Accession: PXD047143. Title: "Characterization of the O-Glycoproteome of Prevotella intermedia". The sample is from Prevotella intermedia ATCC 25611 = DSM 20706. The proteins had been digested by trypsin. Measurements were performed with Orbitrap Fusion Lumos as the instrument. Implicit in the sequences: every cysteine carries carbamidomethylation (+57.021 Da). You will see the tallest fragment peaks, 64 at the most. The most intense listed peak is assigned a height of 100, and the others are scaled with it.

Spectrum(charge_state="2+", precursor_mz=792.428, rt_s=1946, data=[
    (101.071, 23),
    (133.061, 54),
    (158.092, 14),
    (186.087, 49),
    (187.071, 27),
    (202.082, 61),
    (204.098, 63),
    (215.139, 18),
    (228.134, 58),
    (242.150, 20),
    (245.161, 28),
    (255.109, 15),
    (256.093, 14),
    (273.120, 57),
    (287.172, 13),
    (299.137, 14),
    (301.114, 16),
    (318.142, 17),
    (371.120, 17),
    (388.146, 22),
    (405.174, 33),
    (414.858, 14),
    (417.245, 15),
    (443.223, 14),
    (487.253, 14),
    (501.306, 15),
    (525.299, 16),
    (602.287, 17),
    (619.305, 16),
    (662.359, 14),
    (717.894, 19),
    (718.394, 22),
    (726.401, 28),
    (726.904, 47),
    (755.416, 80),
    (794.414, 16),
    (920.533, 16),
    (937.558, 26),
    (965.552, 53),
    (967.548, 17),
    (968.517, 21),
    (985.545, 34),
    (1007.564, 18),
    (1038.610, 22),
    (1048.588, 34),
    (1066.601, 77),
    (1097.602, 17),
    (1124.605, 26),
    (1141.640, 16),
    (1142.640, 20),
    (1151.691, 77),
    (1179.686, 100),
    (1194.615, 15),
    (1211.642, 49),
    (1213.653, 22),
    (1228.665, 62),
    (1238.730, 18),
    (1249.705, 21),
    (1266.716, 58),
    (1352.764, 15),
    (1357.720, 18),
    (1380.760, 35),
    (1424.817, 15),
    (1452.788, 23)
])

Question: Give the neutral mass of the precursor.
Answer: The neutral mass is 1582.841 Da, from (m/z − 1.00728) × 2.

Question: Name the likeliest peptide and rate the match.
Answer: GGLQSGVRPITISNAN
Assignment confidence: near certain, 99%
Other possibilities: none close

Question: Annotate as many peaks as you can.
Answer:
133.061  y1
204.098  y2
318.142  y3
405.174  y4
619.305  y6
985.545  y9
1141.640  y11
1228.665  y12
228.134  b3
443.223  b5
755.416  b8
965.552  b10
1066.601  b11
1179.686  b12
1266.716  b13
1380.760  b14
726.401  b15++
186.087  y2-H2O
187.071  y2-NH3
301.114  y3-NH3
388.146  y4-NH3
968.517  y9-NH3
1124.605  y11-NH3
1211.642  y12-NH3
1452.788  y14-NH3
1048.588  b11-H2O
717.894  b15-NH3++
937.558  a10
1038.610  a11
1151.691  a12
1238.730  a13
1352.764  a14
202.082  int SN
215.139  int IT
242.150  int LQ
255.109  int QSG-H2O
273.120  int QSG
101.071  Q immonium
718.394  b15-NH3++ iso1
726.904  b15++ iso1
1142.640  y11 iso1

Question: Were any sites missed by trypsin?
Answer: Zero.